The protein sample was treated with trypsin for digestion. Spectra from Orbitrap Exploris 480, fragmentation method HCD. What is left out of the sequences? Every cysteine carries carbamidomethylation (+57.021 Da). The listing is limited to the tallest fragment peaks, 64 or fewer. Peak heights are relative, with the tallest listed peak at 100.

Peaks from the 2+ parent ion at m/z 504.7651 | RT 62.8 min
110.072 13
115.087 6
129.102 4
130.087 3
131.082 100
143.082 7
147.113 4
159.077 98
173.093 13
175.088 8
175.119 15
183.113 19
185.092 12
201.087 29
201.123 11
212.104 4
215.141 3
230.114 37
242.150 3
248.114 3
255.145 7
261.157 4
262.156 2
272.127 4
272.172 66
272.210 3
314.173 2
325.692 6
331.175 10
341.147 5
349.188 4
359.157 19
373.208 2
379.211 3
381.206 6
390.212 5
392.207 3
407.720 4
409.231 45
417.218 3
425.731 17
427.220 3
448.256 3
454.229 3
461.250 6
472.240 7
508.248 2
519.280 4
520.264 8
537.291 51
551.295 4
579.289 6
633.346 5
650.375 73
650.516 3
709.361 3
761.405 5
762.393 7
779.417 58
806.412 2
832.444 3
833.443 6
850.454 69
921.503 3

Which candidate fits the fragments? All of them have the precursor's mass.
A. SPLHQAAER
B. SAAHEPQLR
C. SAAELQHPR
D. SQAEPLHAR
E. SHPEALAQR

The peptide is SAAELQHPR (C). Matched ions (b and y): 4 for A, 9 for B, 15 for C, 3 for D and 3 for E.

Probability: 0.99
Annotation: y_1 (175.119), y_2 (272.172), y_3 (409.231), y_4 (537.291), y_5 (650.375), y_5^2+ (325.692), y_6 (779.417), y_6^2+ (390.212), y_7 (850.454), y_7^2+ (425.731), y_8^2+ (461.250), b_2 (159.077), b_3 (230.114), b_4 (359.157), b_5 (472.240), y_2-NH3 (255.145), y_3-NH3 (392.207), y_4-H2O (519.280), y_4-NH3 (520.264), y_5-NH3 (633.346), y_6-H2O (761.405), y_6-NH3 (762.393), y_6-H2O^2+ (381.206), y_7-H2O (832.444), y_7-NH3^2+ (417.218), b_3-H2O (212.104), b_4-H2O (341.147), b_5-H2O (454.229), a_2 (131.082), int. AA-CO (115.087), int. AA (143.082), int. AE-CO (173.093), int. AE (201.087), int. LQ (242.150), int. AAE (272.127), int. AEL (314.173), int. LQH (379.211), imm H (110.072)